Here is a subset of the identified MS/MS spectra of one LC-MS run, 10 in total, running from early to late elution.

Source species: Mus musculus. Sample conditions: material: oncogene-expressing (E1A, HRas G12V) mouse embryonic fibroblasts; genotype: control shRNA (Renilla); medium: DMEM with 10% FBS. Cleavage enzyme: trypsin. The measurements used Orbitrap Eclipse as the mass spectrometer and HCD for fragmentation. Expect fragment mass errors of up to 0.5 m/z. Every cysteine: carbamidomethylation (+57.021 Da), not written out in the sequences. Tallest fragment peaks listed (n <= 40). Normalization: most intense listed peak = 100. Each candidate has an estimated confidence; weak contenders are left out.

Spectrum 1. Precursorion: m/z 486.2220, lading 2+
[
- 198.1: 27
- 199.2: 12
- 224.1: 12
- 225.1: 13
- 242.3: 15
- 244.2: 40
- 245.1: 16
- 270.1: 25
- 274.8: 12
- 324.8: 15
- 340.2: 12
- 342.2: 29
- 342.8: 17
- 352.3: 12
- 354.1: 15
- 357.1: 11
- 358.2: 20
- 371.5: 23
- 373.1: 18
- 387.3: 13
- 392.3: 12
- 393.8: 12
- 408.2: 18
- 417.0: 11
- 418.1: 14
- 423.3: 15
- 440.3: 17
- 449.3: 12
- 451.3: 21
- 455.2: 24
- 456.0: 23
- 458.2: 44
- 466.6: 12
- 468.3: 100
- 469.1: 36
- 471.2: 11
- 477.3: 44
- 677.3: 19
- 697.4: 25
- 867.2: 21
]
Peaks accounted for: 244.2 y2+ | 340.2 y3-H2O+ | 358.2 y3+ | 455.2 y4+ | 477.3 precursor-H2O++ | 697.4 y6+
Hits:
1. NCNQPNPK (confidence 95%)

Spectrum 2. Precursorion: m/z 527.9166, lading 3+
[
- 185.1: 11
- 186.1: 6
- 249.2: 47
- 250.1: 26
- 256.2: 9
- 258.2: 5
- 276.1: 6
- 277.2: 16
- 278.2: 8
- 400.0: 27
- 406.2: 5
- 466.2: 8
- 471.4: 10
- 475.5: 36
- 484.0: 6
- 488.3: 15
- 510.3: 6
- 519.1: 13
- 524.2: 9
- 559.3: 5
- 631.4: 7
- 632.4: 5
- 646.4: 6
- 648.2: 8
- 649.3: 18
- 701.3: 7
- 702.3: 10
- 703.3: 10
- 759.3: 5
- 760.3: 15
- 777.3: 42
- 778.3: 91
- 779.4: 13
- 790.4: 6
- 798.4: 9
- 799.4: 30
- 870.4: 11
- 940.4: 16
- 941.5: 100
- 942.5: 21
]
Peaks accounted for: 471.4 y6-NH3+ | 488.3 y6+ | 559.3 y7+ | 631.4 b16-H2O++ | 646.4 y8+ | 648.2 y16++ | 703.3 y9+ | 790.4 y10+
Hits:
1. EGTGSTATSSGSAGGAVGK (confidence 90%)

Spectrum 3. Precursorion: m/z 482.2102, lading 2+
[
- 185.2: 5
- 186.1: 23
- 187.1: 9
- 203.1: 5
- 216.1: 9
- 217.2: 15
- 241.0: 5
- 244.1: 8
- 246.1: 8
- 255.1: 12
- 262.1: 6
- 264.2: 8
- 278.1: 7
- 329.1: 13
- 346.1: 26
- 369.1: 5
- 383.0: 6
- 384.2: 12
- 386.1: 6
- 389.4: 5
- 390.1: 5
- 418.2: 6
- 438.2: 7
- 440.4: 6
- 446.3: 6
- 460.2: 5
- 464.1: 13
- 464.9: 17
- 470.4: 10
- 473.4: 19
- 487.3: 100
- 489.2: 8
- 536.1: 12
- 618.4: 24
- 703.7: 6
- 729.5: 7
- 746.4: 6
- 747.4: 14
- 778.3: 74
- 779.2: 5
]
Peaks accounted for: 186.1 b2+ | 262.1 y2+ | 329.1 b3-NH3+ | 346.1 b3+ | 460.2 b4-NH3+ | 473.4 precursor-H2O++ | 487.3 y5+ | 618.4 y6+ | 778.3 y7+ | 779.2 y7+ isotope
Hits:
1. GQCMPGASR (confidence 99%)

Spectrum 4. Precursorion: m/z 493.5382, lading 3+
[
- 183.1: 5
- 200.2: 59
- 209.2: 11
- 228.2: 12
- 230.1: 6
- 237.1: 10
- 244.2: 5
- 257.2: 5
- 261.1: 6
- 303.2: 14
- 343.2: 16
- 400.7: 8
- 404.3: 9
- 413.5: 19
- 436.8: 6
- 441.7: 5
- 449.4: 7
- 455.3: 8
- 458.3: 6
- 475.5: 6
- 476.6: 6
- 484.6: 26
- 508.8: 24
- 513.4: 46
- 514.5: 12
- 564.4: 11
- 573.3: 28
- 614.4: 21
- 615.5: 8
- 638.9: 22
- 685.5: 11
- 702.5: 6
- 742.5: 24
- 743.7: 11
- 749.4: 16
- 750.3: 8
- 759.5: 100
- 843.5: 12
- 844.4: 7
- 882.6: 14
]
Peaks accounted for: 343.2 y5++ | 400.7 y6++ | 455.3 y11+++ | 458.3 y7++ | 508.8 y8++ | 564.4 b5+ or y9-H2O++ | 573.3 y9++ | 638.9 y10++ | 685.5 y5+
Hits:
1. DSMETDDCPRPR (confidence 99%)

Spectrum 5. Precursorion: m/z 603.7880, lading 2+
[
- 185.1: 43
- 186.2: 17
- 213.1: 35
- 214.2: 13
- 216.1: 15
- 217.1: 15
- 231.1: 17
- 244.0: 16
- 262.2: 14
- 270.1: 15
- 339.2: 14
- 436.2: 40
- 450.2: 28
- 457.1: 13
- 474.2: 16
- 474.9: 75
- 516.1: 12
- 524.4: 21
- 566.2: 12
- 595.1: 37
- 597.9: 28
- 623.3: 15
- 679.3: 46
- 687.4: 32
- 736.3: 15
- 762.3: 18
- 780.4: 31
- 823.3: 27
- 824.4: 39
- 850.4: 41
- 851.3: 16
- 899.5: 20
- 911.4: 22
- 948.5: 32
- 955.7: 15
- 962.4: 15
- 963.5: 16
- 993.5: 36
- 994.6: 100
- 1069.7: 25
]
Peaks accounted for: 216.1 a2+ | 244.0 b2+ | 262.2 y2+ | 339.2 b3-H2O+ | 524.4 y4+ | 595.1 precursor-H2O++ | 687.4 y5+ | 850.4 y6+ | 851.3 y6+ isotope | 963.5 y7+
Hits:
1. ENLYYYVDK (confidence 98%)

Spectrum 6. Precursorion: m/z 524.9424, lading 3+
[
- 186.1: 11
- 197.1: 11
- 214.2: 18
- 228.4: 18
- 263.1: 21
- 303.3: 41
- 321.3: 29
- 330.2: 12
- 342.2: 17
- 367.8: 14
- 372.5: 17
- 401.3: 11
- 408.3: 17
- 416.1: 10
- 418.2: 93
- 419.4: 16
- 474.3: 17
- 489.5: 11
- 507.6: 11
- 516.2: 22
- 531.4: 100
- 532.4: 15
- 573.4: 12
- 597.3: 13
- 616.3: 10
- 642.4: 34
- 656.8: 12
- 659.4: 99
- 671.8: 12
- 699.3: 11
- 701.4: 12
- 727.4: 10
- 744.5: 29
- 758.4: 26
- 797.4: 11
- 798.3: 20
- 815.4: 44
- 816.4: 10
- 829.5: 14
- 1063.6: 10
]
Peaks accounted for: 330.2 y6++ | 408.3 b8++ or y8++ | 531.4 y4+ | 532.4 y4+ isotope | 642.4 y6-NH3+ | 659.4 y6+ | 758.4 b7+ | 815.4 y8+ | 816.4 y8+ isotope
Hits:
1. VHFTSDAGVAGKVER (confidence 90%)

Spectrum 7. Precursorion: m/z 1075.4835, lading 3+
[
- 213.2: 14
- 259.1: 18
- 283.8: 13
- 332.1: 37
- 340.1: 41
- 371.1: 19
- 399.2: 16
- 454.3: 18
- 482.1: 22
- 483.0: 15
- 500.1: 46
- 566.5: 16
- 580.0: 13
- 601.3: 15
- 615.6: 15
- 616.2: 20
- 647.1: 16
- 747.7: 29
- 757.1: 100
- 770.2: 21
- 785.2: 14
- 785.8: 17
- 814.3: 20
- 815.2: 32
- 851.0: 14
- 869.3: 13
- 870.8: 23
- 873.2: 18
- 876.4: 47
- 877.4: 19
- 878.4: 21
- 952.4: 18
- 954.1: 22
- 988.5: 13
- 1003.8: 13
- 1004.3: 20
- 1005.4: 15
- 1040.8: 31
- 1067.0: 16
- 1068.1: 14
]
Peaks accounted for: 259.1 b2+ | 332.1 y3+ | 399.2 b4-H2O+ | 601.3 y6-NH3+ | 647.1 b6+ | 757.1 y15++ | 785.8 y16++ | 814.3 y17++ | 815.2 b8+ | 870.8 y18++ | 876.4 y8+ | 877.4 y8+ isotope | 1004.3 y9+ | 1005.4 y9+ isotope
Hits:
1. EETGTEPADSEPLELGGPGAGPEQEEQSAGQK (confidence 90%)

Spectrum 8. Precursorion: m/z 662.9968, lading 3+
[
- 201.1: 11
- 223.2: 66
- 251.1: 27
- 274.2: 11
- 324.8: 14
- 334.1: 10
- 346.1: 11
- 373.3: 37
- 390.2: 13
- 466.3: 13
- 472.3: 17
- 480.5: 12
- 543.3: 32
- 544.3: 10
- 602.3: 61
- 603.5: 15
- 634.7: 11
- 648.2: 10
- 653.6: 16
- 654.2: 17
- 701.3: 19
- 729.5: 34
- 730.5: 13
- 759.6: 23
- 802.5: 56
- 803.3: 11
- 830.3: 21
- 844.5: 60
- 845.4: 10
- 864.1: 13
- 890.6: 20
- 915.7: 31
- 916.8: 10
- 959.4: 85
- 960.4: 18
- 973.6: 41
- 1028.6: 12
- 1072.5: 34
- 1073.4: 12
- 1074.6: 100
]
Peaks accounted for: 390.2 y3+ | 480.5 b8++ | 602.3 y5+ | 603.5 y5+ isotope | 701.3 y6+ | 802.5 y7+ | 803.3 y7+ isotope | 830.3 b7+ | 915.7 y16++ | 959.4 b8+ | 960.4 b8+ isotope | 1028.6 y9+ | 1072.5 b9+ | 1073.4 b9+ isotope
Hits:
1. RETQDEAELLTVPDGWK (confidence 99%)

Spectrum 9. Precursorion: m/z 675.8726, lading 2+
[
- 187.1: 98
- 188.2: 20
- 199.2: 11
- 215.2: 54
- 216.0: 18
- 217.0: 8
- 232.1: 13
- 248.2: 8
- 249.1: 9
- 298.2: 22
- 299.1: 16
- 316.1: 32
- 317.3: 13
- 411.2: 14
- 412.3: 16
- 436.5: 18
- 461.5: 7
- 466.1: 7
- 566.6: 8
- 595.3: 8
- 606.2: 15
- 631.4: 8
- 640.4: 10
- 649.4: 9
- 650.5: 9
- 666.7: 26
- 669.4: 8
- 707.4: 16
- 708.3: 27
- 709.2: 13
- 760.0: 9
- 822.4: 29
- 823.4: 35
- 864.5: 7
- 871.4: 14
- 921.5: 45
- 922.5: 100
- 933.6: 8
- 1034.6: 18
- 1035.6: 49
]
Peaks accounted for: 187.1 a2+ | 215.2 b2+ | 248.2 y2+ | 298.2 b3-H2O+ | 316.1 b3+ | 411.2 b4-H2O+ | 461.5 y9++ | 606.2 y6+ | 666.7 precursor-H2O++ | 707.4 y7+ | 822.4 y8+ | 921.5 y9+ | 1034.6 y10+
Hits:
1. TLTLVDTGIGMTK picked at isotope +1 (confidence 90%)

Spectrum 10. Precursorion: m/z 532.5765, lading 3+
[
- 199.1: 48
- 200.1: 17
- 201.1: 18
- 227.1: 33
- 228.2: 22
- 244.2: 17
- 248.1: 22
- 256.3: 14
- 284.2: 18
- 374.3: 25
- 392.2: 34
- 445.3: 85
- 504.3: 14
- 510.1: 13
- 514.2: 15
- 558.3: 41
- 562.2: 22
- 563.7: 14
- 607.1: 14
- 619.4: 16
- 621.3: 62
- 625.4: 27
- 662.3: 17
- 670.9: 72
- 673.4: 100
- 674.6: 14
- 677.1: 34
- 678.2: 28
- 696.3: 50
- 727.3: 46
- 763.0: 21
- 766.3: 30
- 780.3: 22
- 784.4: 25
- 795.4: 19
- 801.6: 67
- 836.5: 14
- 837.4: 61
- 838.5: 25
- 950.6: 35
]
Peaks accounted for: 248.1 b2+ | 374.3 y3+ | 445.3 y4+ | 510.1 b4+ | 558.3 y5+ | 625.4 b5+ | 673.4 y6+ | 674.6 y6+ isotope | 696.3 b6+ | 795.4 b7+
Hits:
1. SCFDDAVQDIAQAR (confidence 99%)